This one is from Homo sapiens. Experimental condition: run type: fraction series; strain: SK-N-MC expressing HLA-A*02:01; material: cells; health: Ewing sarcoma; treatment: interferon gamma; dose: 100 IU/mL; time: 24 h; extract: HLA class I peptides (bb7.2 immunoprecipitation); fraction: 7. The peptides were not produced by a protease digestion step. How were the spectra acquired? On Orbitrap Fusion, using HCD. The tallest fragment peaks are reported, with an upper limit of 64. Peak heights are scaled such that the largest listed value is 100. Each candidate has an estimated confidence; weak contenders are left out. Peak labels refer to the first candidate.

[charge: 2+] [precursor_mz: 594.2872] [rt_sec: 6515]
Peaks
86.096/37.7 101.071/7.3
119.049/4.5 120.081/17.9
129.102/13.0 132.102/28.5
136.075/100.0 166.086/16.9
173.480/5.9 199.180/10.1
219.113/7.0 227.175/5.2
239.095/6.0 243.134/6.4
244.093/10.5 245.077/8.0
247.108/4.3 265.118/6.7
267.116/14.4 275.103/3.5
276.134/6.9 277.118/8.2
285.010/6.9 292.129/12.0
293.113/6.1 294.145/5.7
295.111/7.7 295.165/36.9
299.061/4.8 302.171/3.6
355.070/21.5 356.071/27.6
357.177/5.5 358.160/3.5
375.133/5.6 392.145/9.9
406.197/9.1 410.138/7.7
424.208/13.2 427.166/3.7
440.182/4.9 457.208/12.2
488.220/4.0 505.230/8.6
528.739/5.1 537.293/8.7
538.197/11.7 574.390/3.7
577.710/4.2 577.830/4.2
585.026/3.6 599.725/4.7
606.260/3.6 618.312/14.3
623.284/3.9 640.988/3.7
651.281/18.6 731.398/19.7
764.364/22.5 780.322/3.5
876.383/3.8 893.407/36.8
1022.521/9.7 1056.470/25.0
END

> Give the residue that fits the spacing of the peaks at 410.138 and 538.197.
Gap of 128.059 observed, consistent with residue mass 128.059 for glutamine (Q).

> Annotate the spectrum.
132.10 -> y(1), 295.17 -> y(2), 424.21 -> y(3), 537.29 -> y(4), 295.11 -> b(2), 410.14 -> b(3), 538.20 -> b(4), 651.28 -> b(5), 764.36 -> b(6), 893.41 -> b(7), 1056.47 -> b(8), 406.20 -> y(3)-H2O, 876.38 -> b(7)-NH3, 267.12 -> a(2), 623.28 -> a(5), 243.13 -> internal IE, 244.09 -> internal DQ, 265.12 -> internal EY-CO, 275.10 -> internal EY-H2O, 293.11 -> internal EY, 357.18 -> internal DQI, 375.13 -> internal MDQ, 488.22 -> internal MDQI, 86.10 -> Imm-L/I, 101.07 -> Imm-Q, 136.08 -> Imm-Y

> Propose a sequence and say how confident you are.
YMDQIIEYL (confidence 0.99)
Probable second peptide in the scan: IIDEFIYQF, 2+, precursor 594.30. Ions: 166.09 -> y(1), 227.18 -> b(2), 294.15 -> y(2), 457.21 -> y(3), 618.31 -> b(5), 731.40 -> b(6), 1022.52 -> b(8)